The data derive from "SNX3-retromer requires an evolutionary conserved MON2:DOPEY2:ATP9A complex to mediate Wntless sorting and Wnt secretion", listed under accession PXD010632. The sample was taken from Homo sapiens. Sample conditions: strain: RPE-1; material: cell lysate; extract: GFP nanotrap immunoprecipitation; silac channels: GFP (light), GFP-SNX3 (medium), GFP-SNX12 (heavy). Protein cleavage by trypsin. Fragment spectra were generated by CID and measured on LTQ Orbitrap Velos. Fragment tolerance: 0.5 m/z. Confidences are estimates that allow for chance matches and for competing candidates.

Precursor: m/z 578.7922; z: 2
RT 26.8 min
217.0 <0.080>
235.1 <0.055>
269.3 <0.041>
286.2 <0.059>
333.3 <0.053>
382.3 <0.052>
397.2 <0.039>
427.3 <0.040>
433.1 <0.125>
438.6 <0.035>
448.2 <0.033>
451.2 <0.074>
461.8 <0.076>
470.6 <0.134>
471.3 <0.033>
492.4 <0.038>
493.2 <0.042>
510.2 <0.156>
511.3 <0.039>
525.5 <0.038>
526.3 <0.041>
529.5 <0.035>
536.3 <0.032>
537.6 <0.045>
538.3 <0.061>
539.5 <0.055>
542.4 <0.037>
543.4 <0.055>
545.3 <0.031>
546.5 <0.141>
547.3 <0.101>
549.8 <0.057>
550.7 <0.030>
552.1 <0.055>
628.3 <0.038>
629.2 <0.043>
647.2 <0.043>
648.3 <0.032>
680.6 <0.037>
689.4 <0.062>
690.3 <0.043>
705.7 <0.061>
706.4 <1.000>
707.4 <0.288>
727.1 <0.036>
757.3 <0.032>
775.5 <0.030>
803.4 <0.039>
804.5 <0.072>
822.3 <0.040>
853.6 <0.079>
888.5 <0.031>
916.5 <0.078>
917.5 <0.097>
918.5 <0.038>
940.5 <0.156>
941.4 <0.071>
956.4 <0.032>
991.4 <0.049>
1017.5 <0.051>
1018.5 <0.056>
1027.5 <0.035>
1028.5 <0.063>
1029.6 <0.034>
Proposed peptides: {"SESM[Oxidation]PVQLNK[Label:13C(6)15N(2)]": 0.99}
PTMs: oxidation on M4 and a heavy SILAC label on K10
Molecular formula: C41[13C]6H81N11[15N]2O18S
Calculated mass: 1155.5685 Da
Explained intensity: 54%
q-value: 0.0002
Protein match: TBC1 domain family member 5 (TBC1D5, Q92609)
Taxon: Homo sapiens
Observed mass: 1155.570 Da
Assignments: y2 = 269.3, y3 = 382.3, y4 = 510.2, y6 = 706.4, y8 = 940.5, y8^2 = 470.6, b2 = 217.0, b4 = 451.2, b6 = 647.2, b8 = 888.5, y4-H2O = 492.4, y4-NH3 = 493.2, y6-NH3 = 689.4, b3-H2O = 286.2, b4-H2O = 433.1, b6-H2O = 629.2, b7-H2O = 757.3, y4 iso1 = 511.3, y6 iso1 = 707.4, y8 iso1 = 941.4